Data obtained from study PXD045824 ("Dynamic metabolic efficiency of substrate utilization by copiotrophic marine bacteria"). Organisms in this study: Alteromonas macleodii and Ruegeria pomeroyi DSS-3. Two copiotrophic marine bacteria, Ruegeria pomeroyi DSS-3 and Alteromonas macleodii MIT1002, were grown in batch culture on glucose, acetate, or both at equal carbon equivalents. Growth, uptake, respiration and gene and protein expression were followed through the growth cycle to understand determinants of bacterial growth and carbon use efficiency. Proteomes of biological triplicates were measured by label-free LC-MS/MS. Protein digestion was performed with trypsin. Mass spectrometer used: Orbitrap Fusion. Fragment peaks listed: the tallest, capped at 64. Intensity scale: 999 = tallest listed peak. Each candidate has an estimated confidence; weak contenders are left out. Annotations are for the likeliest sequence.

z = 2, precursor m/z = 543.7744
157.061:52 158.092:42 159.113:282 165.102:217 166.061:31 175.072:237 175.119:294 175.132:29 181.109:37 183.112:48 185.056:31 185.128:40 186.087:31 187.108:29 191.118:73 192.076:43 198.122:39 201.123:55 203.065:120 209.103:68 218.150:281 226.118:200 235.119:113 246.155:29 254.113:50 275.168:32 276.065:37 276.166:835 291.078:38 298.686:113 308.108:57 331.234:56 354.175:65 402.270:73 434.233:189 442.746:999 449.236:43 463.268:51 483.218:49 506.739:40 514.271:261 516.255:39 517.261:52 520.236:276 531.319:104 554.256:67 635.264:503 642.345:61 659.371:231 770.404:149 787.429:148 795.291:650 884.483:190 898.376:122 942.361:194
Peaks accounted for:
218.150	y2 +AK
331.234	y3 +L
402.270	y4 +A
531.319	y5 +E
659.371	y6 +Q
787.429	y7 +Q
884.483	y8 +P
442.746	y8(2+)
203.065	b2 +DS
201.123	y2-NH3
642.345	y6-NH3
770.404	y7-NH3
434.233	y8-NH3(2+)
185.056	b2-H2O
175.072	a2
354.175	internal-PQQ
483.218	internal-PQQE
554.256	internal-PQQEA
Match: DSPQQEALAK
Certainty: 99%
Elemental formula: C45H75N13O18
Share of listed intensity explained: 38%
Bonds covered: 7 of 9
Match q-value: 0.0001
Taxon: Ruegeria pomeroyi
Residues the ladder does not order: D1-S2, A9-K10
Likely interfering peptide: AAFC(cam)DEDTR [z=2] - y1 175.119, y2 276.166, y4 520.236, y5 635.264, y6 795.291, y7 942.361